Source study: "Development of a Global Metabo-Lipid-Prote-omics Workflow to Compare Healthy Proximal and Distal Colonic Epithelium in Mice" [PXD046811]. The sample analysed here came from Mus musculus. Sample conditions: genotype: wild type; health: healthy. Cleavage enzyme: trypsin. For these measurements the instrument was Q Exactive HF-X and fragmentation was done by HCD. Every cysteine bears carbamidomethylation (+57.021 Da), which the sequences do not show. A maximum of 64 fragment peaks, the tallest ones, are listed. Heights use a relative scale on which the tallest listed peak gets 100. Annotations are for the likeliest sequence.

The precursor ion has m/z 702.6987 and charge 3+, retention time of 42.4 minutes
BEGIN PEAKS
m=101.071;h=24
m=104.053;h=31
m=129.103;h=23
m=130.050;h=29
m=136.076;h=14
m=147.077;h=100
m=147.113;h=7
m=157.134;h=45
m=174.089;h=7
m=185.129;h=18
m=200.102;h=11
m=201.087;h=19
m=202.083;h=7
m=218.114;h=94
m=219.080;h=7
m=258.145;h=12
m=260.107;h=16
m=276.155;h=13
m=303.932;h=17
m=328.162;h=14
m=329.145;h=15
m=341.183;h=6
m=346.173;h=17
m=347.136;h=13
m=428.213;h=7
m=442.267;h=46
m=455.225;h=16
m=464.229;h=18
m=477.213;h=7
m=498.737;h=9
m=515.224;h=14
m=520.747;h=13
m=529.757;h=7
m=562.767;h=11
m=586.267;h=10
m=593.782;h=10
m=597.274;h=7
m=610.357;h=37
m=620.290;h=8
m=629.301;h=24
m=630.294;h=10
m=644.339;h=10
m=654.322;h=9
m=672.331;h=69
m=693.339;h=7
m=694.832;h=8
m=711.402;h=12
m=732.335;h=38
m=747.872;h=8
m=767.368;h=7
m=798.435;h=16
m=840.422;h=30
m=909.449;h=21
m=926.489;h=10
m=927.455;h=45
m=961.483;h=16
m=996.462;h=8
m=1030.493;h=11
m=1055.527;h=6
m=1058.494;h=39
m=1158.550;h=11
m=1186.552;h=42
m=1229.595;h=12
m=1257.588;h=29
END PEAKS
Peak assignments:
ion	m/z
y1	147.113
y4	442.267
y6	610.357
y7	711.402
y8	798.435
y9	926.489
y10	1055.527
y15++	747.872
y19++	961.483
b2	185.129
y1-H2O	129.103
a2	157.134
imm(Q)	101.071
Top hit: ALPDKSPPSSAEQSTPAPPTK - 90%
Mods: none
Molecular formula: C91H148N24O33
Precursor error: +4.8 ppm
Bonds covered: 9 of 20
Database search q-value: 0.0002
Protein match: Ladinin-1 (Lad1, P57016)
Position in protein: 323-343
Taxon: Mus musculus
Precursor neutral mass: 2105.074 Da
Residues whose order the peaks leave open: A1-L2, P3-S6, P7-A11, P16-A17, P18-T20
Looks chimeric with: ELRDSAPASMQAQ, charge 2, m/z 702.33; its peaks: y1 147.077, y2 218.114, y3 346.173, y4 477.213, b6 672.331, y7 732.335, b8 840.422, b9 927.455, b10 1058.494, b11 1186.552, b12 1257.588